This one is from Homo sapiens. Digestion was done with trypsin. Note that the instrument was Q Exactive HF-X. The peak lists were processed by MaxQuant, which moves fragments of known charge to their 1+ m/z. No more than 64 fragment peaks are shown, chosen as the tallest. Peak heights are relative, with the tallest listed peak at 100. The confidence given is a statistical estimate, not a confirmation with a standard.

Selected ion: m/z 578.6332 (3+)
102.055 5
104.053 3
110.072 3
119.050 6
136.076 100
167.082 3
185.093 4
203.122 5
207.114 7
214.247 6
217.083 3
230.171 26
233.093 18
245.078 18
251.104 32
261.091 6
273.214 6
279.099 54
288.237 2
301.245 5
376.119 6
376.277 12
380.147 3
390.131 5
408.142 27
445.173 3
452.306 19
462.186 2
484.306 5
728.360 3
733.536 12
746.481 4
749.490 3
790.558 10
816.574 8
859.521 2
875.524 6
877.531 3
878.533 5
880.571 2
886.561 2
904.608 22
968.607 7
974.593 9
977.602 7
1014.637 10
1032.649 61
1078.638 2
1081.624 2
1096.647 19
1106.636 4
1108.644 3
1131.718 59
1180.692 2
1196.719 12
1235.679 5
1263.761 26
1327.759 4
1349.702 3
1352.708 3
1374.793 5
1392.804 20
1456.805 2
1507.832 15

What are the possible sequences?
YDEMVESM[+15.9949]K[+229.1629]K[+229.1629]
Probability correct: 99%

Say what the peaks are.
imm(E) at 102.055; imm(M) at 104.053; imm(Y) at 136.076; whole tag at 230.171; a2 at 251.104; b2-H2O at 261.091; b2 at 279.099; internal DEM at 376.119; y1 at 376.277; a3 at 380.147; b3-H2O at 390.131; b3 at 408.142; y4-CH4SO^2 at 452.306; y4^2 at 484.306; y2 at 733.536; y3-CH4SO at 816.574; y3 at 880.571; y5-CH4SO at 1032.649; y5-H2O at 1078.638; y5 at 1096.647; y6-CH4SO at 1131.718